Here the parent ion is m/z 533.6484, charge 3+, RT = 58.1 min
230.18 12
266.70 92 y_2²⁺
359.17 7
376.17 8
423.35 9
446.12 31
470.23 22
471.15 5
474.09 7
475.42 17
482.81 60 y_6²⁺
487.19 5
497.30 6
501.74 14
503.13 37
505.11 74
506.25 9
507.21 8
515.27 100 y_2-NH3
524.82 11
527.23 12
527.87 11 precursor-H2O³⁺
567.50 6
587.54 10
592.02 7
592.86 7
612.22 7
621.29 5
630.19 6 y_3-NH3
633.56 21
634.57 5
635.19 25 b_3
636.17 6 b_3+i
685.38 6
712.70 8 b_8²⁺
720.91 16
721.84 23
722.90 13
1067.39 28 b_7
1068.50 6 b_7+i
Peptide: (tmt)-YIEIGFDK(tmt)R [0.85]
PTMs: a TMT 6/10/11-plex tag on the N-terminus and a TMT 6/10/11-plex tag on K8
Molecular formula: C69[13C]8H121N15[15N]2O19
Theoretical neutral mass: 1597.9234 Da
Intensity explained: 45%
Bonds covered: 3 of 8
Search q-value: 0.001
Protein's organism: Mus musculus
Observed mass: 1597.923 Da
Residues whose order the peaks leave open: Y1-E3, I4-D7

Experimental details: The sample was taken from Mus musculus. Cleaved with trypsin. The data were collected using CID fragmentation. Fragment m/z values are accurate only to about 0.5.